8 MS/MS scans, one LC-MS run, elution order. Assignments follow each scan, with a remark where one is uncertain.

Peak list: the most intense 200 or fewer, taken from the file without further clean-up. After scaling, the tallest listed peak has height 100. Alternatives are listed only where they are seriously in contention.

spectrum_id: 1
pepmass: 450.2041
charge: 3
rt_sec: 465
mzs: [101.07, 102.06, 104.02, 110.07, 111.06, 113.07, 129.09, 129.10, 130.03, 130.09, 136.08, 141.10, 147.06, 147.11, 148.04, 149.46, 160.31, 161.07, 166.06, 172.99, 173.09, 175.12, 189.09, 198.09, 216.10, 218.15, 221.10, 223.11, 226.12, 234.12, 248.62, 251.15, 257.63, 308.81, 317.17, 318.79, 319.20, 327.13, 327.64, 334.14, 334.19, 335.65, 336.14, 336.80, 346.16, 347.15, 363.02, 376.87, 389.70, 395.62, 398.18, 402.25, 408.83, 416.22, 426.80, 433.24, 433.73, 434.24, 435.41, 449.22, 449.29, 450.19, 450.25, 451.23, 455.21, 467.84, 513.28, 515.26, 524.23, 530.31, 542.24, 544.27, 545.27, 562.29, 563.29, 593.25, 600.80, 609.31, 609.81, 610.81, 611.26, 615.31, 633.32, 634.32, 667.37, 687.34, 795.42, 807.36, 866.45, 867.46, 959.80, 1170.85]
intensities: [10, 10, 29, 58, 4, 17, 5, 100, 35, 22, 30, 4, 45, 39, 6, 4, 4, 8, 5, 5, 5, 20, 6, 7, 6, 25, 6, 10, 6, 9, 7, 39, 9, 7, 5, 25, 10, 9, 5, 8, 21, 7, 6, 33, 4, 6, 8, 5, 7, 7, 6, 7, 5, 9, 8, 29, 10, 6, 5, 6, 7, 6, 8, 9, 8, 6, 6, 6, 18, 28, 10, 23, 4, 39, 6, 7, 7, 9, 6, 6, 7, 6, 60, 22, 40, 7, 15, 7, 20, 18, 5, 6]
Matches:
- IHM(ox)GSC(pam)AENTAK [0.99]
Share of listed intensity explained: 46%
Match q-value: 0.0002
Protein: Acetyl-CoA acetyltransferase, mitochondrial (ACAT1, P24752)
Protein's organism: Homo sapiens
Explained peaks:
129.10,y1-H2O
633.32,y6
110.07,H immonium
147.11,y1
562.29,y5
251.15,b2
433.24,y4
218.15,y2
544.27,y5-H2O
634.32,y6 M+1
130.09,y1-NH3
334.19,b3-CH4SO
524.23,b5-H2O
102.06,E immonium
542.24,b5
319.20,y3
416.22,y4-NH3
455.21,b4
807.36,y7
593.25,b11-NH3²⁺
434.24,y4 M+1
563.29,y5 M+1
615.31,y6-H2O
398.18,b3
317.17,y6²⁺
545.27,y5-H2O M+1

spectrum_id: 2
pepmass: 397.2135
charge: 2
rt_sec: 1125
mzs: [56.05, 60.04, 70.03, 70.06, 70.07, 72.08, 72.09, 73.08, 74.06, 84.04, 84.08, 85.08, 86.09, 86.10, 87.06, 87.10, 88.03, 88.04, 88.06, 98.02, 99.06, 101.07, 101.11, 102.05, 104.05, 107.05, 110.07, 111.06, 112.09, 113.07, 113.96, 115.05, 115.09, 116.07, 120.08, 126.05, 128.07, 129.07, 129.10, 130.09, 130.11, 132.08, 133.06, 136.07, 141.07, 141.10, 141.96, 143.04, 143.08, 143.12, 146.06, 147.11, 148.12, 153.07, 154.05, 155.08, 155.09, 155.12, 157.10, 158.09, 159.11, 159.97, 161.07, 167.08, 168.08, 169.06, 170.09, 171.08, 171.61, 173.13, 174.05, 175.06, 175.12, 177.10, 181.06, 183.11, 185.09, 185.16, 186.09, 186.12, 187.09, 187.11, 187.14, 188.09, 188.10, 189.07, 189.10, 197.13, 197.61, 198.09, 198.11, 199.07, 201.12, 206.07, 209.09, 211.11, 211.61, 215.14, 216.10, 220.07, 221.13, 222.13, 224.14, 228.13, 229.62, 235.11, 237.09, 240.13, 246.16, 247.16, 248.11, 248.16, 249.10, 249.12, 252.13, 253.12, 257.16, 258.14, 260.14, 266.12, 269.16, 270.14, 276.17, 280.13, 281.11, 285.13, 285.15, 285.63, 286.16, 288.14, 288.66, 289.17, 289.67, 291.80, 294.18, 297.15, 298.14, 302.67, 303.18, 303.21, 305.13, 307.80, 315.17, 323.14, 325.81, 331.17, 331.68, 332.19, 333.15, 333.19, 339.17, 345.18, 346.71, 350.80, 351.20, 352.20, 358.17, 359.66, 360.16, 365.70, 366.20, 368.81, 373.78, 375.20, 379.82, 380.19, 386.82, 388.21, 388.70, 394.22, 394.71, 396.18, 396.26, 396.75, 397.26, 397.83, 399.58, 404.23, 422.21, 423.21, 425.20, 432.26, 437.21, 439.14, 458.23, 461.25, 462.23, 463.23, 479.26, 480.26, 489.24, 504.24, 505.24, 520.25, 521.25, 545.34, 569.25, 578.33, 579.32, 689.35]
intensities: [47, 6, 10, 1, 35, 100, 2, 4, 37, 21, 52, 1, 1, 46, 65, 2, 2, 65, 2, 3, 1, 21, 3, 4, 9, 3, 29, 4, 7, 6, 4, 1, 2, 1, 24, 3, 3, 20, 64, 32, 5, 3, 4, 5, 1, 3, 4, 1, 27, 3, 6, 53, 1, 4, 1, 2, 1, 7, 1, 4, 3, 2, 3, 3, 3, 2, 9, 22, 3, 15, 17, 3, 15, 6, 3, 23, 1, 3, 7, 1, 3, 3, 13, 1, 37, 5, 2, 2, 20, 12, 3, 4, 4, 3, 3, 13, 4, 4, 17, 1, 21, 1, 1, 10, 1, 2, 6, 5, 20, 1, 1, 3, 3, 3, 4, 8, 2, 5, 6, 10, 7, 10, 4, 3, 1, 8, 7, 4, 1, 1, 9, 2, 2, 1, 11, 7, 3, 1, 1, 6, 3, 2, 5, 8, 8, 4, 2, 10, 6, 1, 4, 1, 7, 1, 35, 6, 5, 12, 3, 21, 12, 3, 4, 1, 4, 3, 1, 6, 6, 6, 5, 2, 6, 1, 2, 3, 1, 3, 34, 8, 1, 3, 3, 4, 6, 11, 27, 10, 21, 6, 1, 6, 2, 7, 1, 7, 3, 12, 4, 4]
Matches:
- NTVQGFK [0.99]
Share of listed intensity explained: 41%
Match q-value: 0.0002
Protein: Heat shock 70 kDa protein 4 (HSPA4, P34932)
Protein's organism: Homo sapiens
Explained peaks:
72.08,V immonium
87.06,a1
129.10,y1-H2O
147.11,y1
84.08,K-NH3 immonium
188.10,a2
74.06,T immonium
351.20,y3
130.09,y1-NH3
462.23,y4-NH3
120.08,F immonium
84.04,Q-NH3 immonium
101.07,Q immonium
479.26,y4
216.10,b2
578.33,y5
198.09,b2-H2O
461.25,y4-H2O
294.18,y2
463.23,y4-NH3 M+1
297.15,b3-H2O
388.70,p-NH3²⁺
352.20,y3 M+1
480.26,y4 M+1
388.21,p-H2O²⁺
315.17,b3
130.11,y1-H2O M+1
240.13,y4²⁺
276.17,y2-H2O
199.07,b2-NH3
73.08,V immonium M+1
298.14,b3-NH3
101.11,K immonium
85.08,K-NH3 immonium M+1
148.12,y1 M+1
333.19,y3-H2O

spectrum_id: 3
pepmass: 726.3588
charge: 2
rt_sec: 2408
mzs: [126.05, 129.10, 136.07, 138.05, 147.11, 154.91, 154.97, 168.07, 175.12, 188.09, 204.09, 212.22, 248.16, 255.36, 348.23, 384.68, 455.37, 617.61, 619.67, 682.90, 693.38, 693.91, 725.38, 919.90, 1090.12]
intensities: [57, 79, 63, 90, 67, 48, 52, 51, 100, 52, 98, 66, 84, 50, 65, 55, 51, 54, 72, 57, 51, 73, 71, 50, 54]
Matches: not identified

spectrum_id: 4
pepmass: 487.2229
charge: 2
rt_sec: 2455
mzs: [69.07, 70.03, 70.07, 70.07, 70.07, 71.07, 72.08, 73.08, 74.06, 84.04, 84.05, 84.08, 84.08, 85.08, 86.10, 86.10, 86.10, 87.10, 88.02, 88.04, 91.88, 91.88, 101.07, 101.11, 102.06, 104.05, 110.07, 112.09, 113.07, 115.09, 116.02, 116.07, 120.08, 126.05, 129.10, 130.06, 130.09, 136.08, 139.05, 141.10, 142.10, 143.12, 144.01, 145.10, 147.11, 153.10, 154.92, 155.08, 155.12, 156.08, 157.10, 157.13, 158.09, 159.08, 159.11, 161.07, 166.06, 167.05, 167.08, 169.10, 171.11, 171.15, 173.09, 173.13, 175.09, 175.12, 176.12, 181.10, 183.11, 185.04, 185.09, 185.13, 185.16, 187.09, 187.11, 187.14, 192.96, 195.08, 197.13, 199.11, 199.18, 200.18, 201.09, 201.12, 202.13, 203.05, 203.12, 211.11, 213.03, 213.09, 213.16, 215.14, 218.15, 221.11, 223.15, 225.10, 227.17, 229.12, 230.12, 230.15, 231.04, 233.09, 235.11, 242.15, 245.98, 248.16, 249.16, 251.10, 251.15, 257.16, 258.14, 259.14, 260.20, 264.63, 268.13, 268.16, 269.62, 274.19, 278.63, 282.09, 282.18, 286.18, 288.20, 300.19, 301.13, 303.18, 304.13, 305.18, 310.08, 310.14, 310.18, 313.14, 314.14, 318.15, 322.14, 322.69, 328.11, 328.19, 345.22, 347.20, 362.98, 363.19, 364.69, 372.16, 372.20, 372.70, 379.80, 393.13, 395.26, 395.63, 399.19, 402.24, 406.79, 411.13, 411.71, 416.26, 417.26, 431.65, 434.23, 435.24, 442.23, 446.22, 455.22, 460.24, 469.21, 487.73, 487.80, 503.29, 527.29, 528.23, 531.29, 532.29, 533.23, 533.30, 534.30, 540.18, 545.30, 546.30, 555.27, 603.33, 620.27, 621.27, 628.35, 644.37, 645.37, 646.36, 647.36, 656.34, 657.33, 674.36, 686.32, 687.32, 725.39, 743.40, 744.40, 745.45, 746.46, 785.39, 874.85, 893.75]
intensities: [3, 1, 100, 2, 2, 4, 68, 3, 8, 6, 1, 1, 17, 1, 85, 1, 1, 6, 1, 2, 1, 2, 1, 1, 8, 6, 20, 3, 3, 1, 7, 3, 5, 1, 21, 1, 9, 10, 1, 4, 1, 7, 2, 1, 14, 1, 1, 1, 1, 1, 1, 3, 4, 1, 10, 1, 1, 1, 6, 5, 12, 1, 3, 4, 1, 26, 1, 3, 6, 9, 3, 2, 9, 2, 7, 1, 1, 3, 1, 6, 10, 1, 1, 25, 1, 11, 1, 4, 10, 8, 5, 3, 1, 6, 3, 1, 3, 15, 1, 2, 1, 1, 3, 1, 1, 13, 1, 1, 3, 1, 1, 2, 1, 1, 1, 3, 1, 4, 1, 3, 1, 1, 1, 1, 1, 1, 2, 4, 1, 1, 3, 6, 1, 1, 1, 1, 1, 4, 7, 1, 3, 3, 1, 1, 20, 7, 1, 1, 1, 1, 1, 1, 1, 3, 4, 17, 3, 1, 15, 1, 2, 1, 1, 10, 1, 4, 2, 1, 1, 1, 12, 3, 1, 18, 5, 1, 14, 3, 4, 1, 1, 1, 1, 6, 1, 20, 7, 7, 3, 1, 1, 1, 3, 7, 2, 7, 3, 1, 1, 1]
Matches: none found
Some peaks fit a peptide that may have been co-isolated: EVVIVSATR, charge 2, m/z 487.29; its peaks: y1 175.12, b2 229.12, b3 328.19, y3 347.20, y4 434.23, y5 533.30, y7 745.45

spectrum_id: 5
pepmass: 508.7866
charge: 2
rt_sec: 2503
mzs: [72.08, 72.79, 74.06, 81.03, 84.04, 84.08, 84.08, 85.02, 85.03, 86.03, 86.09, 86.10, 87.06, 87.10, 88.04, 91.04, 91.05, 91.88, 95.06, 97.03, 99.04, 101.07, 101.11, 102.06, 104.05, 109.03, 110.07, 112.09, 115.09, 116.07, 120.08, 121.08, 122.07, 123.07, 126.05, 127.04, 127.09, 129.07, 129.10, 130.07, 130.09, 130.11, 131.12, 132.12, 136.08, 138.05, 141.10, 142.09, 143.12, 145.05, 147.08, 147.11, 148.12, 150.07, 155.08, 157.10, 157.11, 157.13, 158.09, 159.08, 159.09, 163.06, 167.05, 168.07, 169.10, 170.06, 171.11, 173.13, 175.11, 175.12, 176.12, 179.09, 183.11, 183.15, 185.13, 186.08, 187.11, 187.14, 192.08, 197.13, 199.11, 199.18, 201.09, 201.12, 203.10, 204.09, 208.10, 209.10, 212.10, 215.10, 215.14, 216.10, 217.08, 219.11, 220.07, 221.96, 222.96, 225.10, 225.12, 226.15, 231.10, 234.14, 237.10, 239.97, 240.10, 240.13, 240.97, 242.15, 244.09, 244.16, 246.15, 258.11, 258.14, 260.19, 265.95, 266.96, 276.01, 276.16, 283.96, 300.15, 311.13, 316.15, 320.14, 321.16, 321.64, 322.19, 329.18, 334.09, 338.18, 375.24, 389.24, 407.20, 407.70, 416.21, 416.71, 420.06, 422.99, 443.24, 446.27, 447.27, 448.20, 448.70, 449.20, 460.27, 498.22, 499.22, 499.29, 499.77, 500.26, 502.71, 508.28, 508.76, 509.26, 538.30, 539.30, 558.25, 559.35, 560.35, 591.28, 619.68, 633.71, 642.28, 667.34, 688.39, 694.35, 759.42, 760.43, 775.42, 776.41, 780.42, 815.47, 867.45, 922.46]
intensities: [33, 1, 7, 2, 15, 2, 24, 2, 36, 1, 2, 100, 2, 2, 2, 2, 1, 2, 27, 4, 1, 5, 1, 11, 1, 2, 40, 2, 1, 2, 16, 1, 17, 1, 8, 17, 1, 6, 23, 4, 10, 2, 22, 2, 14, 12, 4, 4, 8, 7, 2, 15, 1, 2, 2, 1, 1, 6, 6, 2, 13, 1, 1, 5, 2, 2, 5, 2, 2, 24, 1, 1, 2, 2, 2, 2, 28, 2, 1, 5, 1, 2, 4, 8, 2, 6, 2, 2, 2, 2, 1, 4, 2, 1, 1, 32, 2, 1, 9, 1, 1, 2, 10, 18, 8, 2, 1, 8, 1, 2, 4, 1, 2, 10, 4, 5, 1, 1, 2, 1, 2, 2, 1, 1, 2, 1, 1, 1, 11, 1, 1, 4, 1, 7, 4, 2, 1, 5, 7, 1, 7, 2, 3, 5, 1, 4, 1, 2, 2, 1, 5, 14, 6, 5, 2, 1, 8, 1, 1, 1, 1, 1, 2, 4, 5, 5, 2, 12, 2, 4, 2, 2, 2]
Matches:
- LQSEVAELK [0.85]
- anything else [0.15]
Share of listed intensity explained: 31%
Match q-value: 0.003
Protein: IST1 homolog (IST1, P53990)
Protein's organism: Homo sapiens
Explained peaks:
86.10,L/I immonium
72.08,V immonium
84.08,K-NH3 immonium
129.10,y1-H2O
147.11,y1
84.04,E-H2O immonium
775.42,y7
102.06,E immonium
130.09,y1-NH3
260.19,y2
225.12,b2-NH3
242.15,b2
559.35,y5
101.07,Q immonium
460.27,y4
443.24,y8-H2O²⁺
688.39,y6
316.15,int(SEV)
776.41,y7 M+1
87.10,L/I immonium M+1
130.11,y1-H2O M+1
300.15,int(EVA)
389.24,y3
560.35,y5 M+1
329.18,b3
101.11,K immonium
148.12,y1 M+1

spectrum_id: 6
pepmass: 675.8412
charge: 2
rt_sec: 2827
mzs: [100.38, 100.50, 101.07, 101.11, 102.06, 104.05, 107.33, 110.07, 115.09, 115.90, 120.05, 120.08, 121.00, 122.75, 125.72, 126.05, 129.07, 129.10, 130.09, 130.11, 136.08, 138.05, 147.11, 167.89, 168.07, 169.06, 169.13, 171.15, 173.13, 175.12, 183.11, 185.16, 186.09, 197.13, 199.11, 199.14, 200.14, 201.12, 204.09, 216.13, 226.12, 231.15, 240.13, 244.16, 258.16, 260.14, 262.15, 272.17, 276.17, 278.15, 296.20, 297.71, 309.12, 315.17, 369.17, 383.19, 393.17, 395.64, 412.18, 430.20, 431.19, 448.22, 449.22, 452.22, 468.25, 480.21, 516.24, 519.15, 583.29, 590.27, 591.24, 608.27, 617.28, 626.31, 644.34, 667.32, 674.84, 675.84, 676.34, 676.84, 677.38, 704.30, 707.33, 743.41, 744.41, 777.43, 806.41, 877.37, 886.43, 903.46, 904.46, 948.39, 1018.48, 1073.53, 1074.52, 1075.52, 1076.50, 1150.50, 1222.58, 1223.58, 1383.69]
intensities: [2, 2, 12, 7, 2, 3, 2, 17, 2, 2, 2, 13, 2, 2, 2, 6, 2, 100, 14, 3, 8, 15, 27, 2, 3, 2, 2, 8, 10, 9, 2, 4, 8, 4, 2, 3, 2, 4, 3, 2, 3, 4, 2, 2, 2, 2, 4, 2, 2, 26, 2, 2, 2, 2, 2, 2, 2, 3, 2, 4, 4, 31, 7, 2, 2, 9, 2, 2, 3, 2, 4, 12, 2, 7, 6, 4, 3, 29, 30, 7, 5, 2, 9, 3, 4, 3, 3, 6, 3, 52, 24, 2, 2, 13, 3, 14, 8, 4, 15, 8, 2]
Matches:
- KFGDPVVQSDMK [0.99]
Share of listed intensity explained: 72%
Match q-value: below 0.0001
Protein: Heat shock 70 kDa protein 1A (HSPA1A, P0DMV8)
Protein's organism: Homo sapiens
Explained peaks:
129.10,y1-H2O
903.46,y8
448.22,b4
676.34,p²⁺ M+1
675.84,p²⁺
147.11,y1
278.15,y2
904.46,y8 M+1
1222.58,y11
130.09,y1-NH3
1075.52,y10
120.08,F immonium
1073.53,b10
101.07,Q immonium
608.27,y5
707.33,y6
480.21,y4
1223.58,y11 M+1
171.15,int(VV-CO)
676.84,p²⁺ M+2
101.11,a1
449.22,b4 M+1
644.34,b6
197.13,int(PV)
430.20,b4-H2O
431.19,b4-NH3
591.24,y5-NH3
667.32,p-NH3²⁺
130.11,y1-H2O M+1
199.14,int(VV)
104.05,M immonium
743.41,b7
886.43,y8-NH3
806.41,y7
258.16,b2-H2O
315.17,int(VQS)
260.14,y2-H2O
590.27,y5-H2O
393.17,y3
1018.48,y9
276.17,b2
296.20,int(PVV)
369.17,int(GDPV)
169.13,int(PV-CO)

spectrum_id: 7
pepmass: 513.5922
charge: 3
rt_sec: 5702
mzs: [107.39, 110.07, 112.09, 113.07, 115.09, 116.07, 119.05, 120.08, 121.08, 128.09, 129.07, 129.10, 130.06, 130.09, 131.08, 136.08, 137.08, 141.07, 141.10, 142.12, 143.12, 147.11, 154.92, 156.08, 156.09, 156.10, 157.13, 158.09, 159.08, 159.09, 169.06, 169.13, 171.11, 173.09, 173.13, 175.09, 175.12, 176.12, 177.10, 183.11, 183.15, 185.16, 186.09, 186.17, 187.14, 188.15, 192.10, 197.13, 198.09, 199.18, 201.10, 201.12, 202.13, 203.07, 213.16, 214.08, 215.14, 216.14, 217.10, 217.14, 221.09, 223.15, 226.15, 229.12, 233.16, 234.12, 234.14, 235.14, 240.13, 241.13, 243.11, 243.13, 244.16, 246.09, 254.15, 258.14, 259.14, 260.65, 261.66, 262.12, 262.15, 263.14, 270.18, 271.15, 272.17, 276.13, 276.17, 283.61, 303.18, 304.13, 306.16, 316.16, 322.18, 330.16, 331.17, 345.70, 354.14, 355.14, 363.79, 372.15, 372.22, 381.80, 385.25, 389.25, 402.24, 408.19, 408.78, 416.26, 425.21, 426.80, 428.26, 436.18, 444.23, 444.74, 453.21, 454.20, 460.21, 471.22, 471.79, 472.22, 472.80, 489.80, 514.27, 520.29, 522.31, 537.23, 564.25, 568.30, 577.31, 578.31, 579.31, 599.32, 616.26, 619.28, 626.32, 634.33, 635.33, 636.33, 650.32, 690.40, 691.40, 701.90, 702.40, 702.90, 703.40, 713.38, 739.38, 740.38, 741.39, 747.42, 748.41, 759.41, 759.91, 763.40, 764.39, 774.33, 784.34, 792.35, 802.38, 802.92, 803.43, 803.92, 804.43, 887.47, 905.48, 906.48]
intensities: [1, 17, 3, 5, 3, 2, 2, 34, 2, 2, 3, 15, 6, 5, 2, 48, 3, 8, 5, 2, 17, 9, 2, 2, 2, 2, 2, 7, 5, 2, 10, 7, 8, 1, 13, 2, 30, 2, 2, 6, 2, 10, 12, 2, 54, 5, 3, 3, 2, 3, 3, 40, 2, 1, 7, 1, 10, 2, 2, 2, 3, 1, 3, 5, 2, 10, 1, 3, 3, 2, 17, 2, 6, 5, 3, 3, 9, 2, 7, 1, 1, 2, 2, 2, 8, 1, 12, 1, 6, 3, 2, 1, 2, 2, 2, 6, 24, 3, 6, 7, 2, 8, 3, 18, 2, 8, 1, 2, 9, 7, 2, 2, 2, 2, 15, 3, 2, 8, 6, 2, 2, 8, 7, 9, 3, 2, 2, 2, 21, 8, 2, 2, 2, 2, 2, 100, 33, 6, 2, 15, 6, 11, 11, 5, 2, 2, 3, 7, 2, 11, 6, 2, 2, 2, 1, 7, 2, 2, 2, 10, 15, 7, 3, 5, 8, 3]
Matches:
- EGGQVYGTLGGMLTR [0.99]
Share of listed intensity explained: 39%
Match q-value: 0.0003
Protein: Proteasome subunit beta type-9 (PSMB9, P28065)
Protein's organism: Homo sapiens
Explained peaks:
634.33,y6
136.08,Y immonium
635.33,y6 M+1
175.12,y1
354.14,b4-H2O
577.31,y5
389.25,y3
243.11,int(GGQ)
453.21,b5-H2O
276.17,y2
747.42,y7
169.06,b2-H2O
259.14,y2-NH3
520.29,y4
905.48,y9
471.22,b5
774.33,b8-H2O
158.09,y1-NH3
372.15,b4
159.08,a2
887.47,y9-H2O
246.09,int(GGM)
454.20,b5-NH3
906.48,y9 M+1
112.09,R-NH3 immonium
355.14,b4-H2O M+1
137.08,Y immonium M+1
444.74,y9-NH3²⁺
792.35,b8
260.65,y4²⁺
616.26,b6-H2O
176.12,y1 M+1
372.22,y3-NH3

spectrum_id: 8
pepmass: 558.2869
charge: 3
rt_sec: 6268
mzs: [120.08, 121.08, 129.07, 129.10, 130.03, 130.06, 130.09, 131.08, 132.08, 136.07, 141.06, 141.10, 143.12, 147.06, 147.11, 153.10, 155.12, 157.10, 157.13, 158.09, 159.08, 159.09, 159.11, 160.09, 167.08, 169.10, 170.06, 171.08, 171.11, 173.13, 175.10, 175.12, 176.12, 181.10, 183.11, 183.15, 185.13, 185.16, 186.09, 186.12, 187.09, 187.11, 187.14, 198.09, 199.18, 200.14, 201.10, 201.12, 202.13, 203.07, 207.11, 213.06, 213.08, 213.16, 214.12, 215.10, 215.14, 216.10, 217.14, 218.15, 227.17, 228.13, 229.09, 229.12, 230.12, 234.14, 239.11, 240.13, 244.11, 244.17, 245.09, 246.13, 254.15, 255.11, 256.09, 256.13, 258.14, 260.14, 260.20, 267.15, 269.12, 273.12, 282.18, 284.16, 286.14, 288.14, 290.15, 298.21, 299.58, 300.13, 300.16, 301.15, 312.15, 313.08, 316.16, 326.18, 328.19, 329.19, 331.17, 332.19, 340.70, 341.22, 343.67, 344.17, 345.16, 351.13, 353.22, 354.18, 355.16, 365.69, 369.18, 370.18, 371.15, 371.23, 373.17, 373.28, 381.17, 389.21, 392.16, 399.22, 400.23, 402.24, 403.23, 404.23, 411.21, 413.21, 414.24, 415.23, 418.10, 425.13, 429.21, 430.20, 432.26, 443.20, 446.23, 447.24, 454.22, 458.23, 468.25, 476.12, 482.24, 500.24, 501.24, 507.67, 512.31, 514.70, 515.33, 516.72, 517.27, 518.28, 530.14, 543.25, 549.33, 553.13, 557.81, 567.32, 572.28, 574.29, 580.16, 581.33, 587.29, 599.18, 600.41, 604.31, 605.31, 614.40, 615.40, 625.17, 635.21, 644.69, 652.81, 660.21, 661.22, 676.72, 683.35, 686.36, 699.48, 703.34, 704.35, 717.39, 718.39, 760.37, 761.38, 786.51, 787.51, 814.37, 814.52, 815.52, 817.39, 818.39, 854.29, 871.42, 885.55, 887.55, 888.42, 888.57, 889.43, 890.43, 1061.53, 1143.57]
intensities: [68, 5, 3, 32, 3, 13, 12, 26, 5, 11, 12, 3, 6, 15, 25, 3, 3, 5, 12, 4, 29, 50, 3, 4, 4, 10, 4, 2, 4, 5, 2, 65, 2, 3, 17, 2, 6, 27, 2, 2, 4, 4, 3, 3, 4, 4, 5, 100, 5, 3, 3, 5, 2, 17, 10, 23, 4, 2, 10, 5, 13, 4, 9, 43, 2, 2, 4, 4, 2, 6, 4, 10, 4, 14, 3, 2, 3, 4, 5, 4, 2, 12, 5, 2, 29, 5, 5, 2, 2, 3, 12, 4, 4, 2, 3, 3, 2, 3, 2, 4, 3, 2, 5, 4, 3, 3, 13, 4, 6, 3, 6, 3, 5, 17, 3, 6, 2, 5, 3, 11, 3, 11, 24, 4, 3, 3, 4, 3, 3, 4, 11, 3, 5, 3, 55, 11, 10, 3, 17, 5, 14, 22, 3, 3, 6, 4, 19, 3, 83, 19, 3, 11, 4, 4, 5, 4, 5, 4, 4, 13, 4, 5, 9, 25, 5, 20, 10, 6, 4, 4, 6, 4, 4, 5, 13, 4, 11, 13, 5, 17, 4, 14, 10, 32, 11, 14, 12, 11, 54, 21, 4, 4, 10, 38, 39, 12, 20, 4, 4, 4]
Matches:
- VDAILC(pam)VAGGWAGGNAK [0.99]
Share of listed intensity explained: 38%
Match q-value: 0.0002
Protein: Dihydropteridine reductase (QDPR, P09417)
Protein's organism: Homo sapiens
Explained peaks:
201.12,y2-NH3
517.27,y6
446.23,y5
817.39,y9
159.09,W immonium
888.42,y10
129.10,y1-H2O
286.14,b3
147.11,y1
215.10,b2
500.24,y6-NH3
818.39,y9 M+1
889.43,y10 M+1
518.28,y6 M+1
371.23,a4
760.37,y8
703.34,y7
130.09,y1-NH3
300.16,int(DAI)
429.21,y5-NH3
447.24,y5 M+1
399.22,b4
761.38,y8 M+1
229.09,int(GGN)
512.31,b5
389.21,y4
202.13,y2-NH3 M+1
343.67,y7-NH3²⁺
218.15,y2
686.36,b6
200.14,y2-H2O
187.11,a2
332.19,y3
228.13,int(VAG)
160.09,W immonium M+1
890.43,y10 M+2
400.23,b4 M+1
258.14,a3
345.16,int(C(pam)VA)
186.09,int(AGG)

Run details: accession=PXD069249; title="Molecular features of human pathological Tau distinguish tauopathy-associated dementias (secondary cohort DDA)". The sample under study is from Homo sapiens. Brain homogenised, sarkosyl-insoluble fraction isolated, FASP digestion with trypsin, C18 desalting; nanoLC (120 min gradient, C18) on Q Exactive, label-free DDA with HCD. Recorded for this sample: material: brain tissue, Brodmann area 39; extract: sarkosyl-insoluble fraction; clinical group: corticobasal degeneration. enzyme=trypsin. Setup: Q Exactive HF, HCD.